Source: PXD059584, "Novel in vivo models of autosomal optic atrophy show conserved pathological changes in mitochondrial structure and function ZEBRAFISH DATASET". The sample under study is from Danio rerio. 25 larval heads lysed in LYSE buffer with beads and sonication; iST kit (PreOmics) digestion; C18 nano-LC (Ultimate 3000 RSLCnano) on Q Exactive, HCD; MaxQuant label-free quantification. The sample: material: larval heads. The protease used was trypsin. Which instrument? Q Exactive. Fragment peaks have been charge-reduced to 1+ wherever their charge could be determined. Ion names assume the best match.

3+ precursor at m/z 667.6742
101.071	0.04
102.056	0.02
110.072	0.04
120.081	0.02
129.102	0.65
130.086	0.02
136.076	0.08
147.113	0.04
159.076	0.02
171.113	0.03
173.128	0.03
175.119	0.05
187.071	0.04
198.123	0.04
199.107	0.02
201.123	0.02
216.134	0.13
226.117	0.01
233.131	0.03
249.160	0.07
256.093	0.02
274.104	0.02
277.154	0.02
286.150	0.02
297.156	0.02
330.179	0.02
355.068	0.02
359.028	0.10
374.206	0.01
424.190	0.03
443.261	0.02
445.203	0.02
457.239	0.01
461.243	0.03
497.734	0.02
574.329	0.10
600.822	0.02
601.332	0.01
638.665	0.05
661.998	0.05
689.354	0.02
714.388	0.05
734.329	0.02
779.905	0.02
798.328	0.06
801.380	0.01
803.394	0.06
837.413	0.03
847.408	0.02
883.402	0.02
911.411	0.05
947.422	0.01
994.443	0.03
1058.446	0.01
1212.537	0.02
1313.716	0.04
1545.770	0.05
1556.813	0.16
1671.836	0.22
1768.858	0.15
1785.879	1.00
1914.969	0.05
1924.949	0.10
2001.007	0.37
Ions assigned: 175.12 y1 +R, 461.24 y4 +SAQ, 574.33 y5 +L, 689.35 y6 +D, 803.39 y7 +N, 600.82 y10 2+ +RQI, 1313.72 y11 +I, 714.39 y12 2+ +N, 1556.81 y13 +E, 1671.84 y14 +D, 1785.88 y15 +N, 638.67 y16 3+ +K, 216.13 b2 +SK, 330.18 b3 +N, 445.20 b4 +D, 801.38 b7 +ENI, 286.15 y2-NH3, 1768.86 y15-NH3, 198.12 b2-H2O, 199.11 b2-NH3, 662.00 precursor-NH3 3+, 2001.01 precursor, 159.08 internal-SA, 173.13 internal-LS-CO, 201.12 internal-LS, 101.07 imm Q, 102.06 imm E
Match: SKNDENIRQINDLSAQR
How sure: 0.35
Competing matches: SKNDENLRQLNDLSAQR (0.30); SKNDENLRQINDLSAQR (0.30)
I/L variants: identical fragment masses.
Neutral mass: 2000.001 Da